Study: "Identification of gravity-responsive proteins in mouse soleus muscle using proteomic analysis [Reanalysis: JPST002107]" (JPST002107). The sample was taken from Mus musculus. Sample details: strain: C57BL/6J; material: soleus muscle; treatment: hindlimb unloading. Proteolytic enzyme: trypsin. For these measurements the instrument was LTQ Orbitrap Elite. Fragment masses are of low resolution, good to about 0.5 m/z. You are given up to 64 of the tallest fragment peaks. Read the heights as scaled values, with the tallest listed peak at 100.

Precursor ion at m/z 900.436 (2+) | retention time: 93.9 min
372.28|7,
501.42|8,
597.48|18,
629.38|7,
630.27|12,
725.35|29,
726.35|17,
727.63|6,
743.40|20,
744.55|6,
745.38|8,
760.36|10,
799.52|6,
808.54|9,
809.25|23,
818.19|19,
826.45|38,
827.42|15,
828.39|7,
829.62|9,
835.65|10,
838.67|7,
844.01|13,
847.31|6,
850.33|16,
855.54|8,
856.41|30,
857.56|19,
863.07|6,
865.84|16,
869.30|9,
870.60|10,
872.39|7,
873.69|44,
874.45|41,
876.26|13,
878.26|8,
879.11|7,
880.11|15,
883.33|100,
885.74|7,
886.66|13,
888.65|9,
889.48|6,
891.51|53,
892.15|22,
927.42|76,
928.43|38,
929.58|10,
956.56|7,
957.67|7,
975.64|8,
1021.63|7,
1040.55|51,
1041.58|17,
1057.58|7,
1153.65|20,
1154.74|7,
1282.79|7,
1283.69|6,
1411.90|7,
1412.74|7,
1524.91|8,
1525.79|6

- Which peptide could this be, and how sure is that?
  QFLEELLTTQC[Carbamidomethyl]DRF
Estimated confidence: 0.99

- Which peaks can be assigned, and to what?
  y4	597.48
y5	725.35
y6	826.45
y7	927.42
y8	1040.55
y9	1153.65
y10	1282.79
y12	1524.91
b6	760.36
b7	873.69
b13^2	818.19
b3-NH3	372.28
b4-NH3	501.42
b5-H2O	629.38
b5-NH3	630.27
b6-NH3	743.40
b7-H2O	855.54
b8-H2O	956.56
b9-H2O	1057.58
p-H2O^2	891.51
y5 isotope	726.35
b6-NH3 isotope	744.55
y6 isotope	827.42
y7 isotope	928.43
y8 isotope	1041.58
y9 isotope	1154.74
y10 isotope	1283.69
y12 isotope	1525.79

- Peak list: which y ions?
  y4, y5, y6, y7, y8, y9, y10 and y12.

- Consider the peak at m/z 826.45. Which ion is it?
  m/z 826.45 corresponds to y6, i.e. the last 6 residues (TQCDRF), charge 1+.

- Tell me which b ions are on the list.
  b6, b7 and b13.